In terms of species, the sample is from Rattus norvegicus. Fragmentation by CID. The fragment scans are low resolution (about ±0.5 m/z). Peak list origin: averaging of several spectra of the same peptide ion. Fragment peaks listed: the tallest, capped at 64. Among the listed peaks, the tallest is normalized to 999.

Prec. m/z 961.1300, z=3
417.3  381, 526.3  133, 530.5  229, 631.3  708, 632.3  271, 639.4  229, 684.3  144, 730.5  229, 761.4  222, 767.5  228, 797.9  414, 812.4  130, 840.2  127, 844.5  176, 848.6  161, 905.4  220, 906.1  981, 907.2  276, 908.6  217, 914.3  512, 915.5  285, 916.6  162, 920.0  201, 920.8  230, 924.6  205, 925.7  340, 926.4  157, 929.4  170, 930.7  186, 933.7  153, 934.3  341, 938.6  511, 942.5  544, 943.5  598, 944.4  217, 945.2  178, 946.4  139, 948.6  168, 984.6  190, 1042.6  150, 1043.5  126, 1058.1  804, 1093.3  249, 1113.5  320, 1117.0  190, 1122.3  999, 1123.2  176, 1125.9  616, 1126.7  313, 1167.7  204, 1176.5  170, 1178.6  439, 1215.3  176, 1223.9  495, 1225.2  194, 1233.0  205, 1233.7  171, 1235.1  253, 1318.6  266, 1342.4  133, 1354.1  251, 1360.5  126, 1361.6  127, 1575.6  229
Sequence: VVDVILGAFGAC(+57.02)SASQGC(+57.02)MNNVTLGNAR
Estimated probability: 0.99
Other possibilities: none
Intensity explained: 51% | Bonds covered: 17 of 27 | Organism: Rattus norvegicus | Stretches of unproven order: D3-V4, G10-A11, S13-A14, S15-N20, G25-N26
Labelled peaks:
417.3,y4
526.3,b5
530.5,y5
631.3,y6
632.3,y6 iso1
639.4,b6
730.5,y7
761.4,y14 2+
767.5,b8
840.2,y16 2+
844.5,y8
914.3,b9
920.8,y17 2+
984.6,y19 2+
1042.6,b11
1043.5,b11 iso1
1058.1,y20 2+
1093.3,y21 2+
1117.0,b22-H2O 2+
1122.3,y22 2+
1125.9,b22 2+
1167.7,b23-H2O 2+
1176.5,b23 2+
1178.6,y23 2+
1233.0,b24 2+
1235.1,y24 2+
1318.6,b26 2+
1342.4,y26 2+
1354.1,b27 2+
1360.5,b14
1361.6,b14 iso1
1575.6,b16 or y15-NH3